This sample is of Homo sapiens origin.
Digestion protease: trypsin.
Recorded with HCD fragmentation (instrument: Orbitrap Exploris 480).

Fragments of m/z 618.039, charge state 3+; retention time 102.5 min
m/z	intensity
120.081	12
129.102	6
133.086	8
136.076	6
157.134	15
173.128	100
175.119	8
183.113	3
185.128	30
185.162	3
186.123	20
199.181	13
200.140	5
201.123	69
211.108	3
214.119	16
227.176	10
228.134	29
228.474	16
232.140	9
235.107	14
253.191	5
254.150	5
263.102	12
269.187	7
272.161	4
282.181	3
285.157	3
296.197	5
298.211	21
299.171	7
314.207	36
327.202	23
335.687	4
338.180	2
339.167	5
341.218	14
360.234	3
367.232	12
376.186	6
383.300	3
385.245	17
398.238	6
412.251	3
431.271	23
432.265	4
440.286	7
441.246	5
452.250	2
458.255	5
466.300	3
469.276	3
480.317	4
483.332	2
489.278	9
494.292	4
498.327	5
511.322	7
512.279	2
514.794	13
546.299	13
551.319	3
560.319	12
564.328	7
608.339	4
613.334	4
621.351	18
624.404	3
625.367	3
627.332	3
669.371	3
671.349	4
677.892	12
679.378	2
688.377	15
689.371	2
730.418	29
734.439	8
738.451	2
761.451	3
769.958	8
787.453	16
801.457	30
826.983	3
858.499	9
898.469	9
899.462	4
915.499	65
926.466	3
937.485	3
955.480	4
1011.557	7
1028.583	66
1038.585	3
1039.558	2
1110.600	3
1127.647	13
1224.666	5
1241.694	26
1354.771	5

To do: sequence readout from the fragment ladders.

Precursor m/z 618.039, charge 3+, neutral mass 1851.095 Da.

We read the y series from the C-terminus, starting from water plus a proton (19.018):
y1 175.119: +156.101 = R
y2 232.140: +57.021 = G
y3 360.234: +128.094 = K
y4 431.271: +71.037 = A
y5 546.299: +115.028 = D
y7 730.418: +184.119 = a mass that would fit A + L/I
y8 801.457: +71.039 = A
y9 915.499: +114.042 = N
y10 1028.583: +113.084 = L/I
y11 1127.647: +99.064 = V
y12 1241.694: +114.047 = N
y13 1354.771: +113.077 = L/I
Remainder from the last y ion to MH+: 497.33 = a gap, left open

b series, N-terminal residue first, counted from a proton (1.007):
b2 201.123: +200.116 = a mass that would fit L/I + S, or T + V
b3 314.207: +113.084 = L/I
b4 385.245: +71.038 = A
b5 498.327: +113.082 = L/I

Reading, N- to C-terminus: [200.116]LALLNVLNA[184.119]DAKGR (unresolved stretches are given as masses). Read L as L or I.

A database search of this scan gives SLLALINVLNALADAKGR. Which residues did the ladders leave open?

200.116: SL, 200.116 by calculation
184.119: LA, 184.121 by calculation
Peptide mass: 1851.094 Da (calculated).

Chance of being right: 99%
Annotated peaks:
157.134  int. LA-CO
173.128  a2
175.119  y1
183.113  b2-H2O
185.128  int. LA
186.123  int. KG
199.181  int. LL-CO
200.140  int. AK
201.123  b2
214.119  int. NV
227.176  int. LL
228.134  int. IN
232.140  y2
296.197  b3-H2O
298.211  int. LLA
299.171  int. LNA
314.207  b3
327.202  int. INV
341.218  int. LIN
360.234  y3
367.232  b4-H2O
385.245  b4
398.238  int. VLNA
412.251  int. ALIN
431.271  y4
440.286  int. LINV
441.246  int. NVLN
458.255  y9²⁺
480.317  b5-H2O
498.327  b5
514.794  y10²⁺
546.299  y5
564.328  y11²⁺
621.351  y12²⁺
669.371  y13-NH3²⁺
677.892  y13²⁺
730.418  y7
734.439  y14²⁺
769.958  y15²⁺
801.457  y8
898.469  y9-NH3
915.499  y9
1011.557  y10-NH3
1028.583  y10
1127.647  y11
1224.666  y12-NH3
1241.694  y12
1354.771  y13